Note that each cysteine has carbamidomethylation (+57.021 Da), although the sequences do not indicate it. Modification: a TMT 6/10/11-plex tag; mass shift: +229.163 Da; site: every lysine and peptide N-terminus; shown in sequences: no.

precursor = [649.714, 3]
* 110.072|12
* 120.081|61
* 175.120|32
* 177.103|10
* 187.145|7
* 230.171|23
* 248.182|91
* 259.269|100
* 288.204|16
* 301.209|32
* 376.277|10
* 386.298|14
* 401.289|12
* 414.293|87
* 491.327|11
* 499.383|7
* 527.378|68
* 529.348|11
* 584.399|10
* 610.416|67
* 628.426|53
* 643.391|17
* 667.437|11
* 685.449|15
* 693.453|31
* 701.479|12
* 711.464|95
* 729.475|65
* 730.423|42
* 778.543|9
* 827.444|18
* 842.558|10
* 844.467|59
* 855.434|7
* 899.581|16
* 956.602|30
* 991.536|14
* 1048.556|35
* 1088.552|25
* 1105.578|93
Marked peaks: immonium F = 120.08, y1 = 175.12, whole tag = 230.17, y2 = 288.20, b1 = 301.21, a2 = 386.30, y3 = 401.29, b2 = 414.29, a3 = 499.38, b3 = 527.38, y4 = 529.35, b4-H2O = 610.42, b4 = 628.43, y5 = 643.39, a5 = 701.48, b5-H2O = 711.46, b5 = 729.48, y6 = 730.42, y7-NH3 = 827.44, b6 = 842.56, y7 = 844.47, b7 = 899.58, b8 = 956.60, y8 = 991.54, y9 = 1048.56, y10-NH3 = 1088.55, y10 = 1105.58
Proposed sequence: AILTTLGGFNSNQLLR
Confidence: almost certain, 99%
Also possible: none
Molecular formula: C84[13C]4H148N23[15N]O25
Intensity explained: 76%
Bonds covered: 15 of 15
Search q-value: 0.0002
Source protein: Putative carboxypeptidase YocD (yocD, O35046)
Residues: 78-93
Taxon: Bacillus subtilis
Precursor neutral mass: 1946.120 Da
Order taken from the database: none

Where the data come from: Origin (species): Bacillus subtilis PY79. Experimental condition: strain: PY79; material: mature spores; extract: high pH reversed-phase peptide fraction; fraction: 8. The digesting enzyme was trypsin. These spectra were measured on Orbitrap Fusion.